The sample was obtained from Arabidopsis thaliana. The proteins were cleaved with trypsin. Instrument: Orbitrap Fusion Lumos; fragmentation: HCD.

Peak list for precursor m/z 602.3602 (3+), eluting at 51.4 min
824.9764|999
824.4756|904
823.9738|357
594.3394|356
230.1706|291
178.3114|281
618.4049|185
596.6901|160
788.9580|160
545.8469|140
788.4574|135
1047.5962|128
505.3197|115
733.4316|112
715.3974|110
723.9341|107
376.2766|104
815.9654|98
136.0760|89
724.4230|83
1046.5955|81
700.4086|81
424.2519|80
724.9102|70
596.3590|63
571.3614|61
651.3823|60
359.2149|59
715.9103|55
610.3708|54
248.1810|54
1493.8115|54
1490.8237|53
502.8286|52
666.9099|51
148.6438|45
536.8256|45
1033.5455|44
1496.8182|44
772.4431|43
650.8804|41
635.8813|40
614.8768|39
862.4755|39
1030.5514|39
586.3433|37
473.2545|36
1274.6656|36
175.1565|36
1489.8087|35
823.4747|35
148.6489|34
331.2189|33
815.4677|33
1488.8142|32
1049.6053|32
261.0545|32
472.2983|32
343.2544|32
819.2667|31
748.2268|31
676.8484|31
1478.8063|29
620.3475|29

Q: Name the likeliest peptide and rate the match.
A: (tmt)-ENIEK(tmt)DIEK(tmt) [0.99]

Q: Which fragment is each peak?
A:
b6++: 594.3394
cleaved tag: 230.1706
y3: 618.4049
precursor-NH3+++: 596.6901
y5++: 545.8469
y2: 505.3197
y4: 733.4316
b8++: 715.3974
y8++: 723.9341
y1: 376.2766
precursor-H2O+++: 596.3590
b7++ iso1: 651.3823
b1: 359.2149
y6++: 610.3708
y7++: 666.9099
b5++: 536.8256
b7++: 650.8804
b3: 586.3433
b2: 473.2545
a1: 331.2189

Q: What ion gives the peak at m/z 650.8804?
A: mz=650.8804; ion=b7++; description=the first 7 residues (ENIEKDI), charge 2+

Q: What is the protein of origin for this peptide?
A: Cell division control protein 48 homolog A (CDC48A, P54609), residues 705 to 713 (other genes whose proteins hold it: 2).

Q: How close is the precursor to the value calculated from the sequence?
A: Error in ppm: +2.1 (calculated m/z 602.3590).

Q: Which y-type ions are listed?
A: y1, y2, y3, y4, y5, y6, y7 and y8.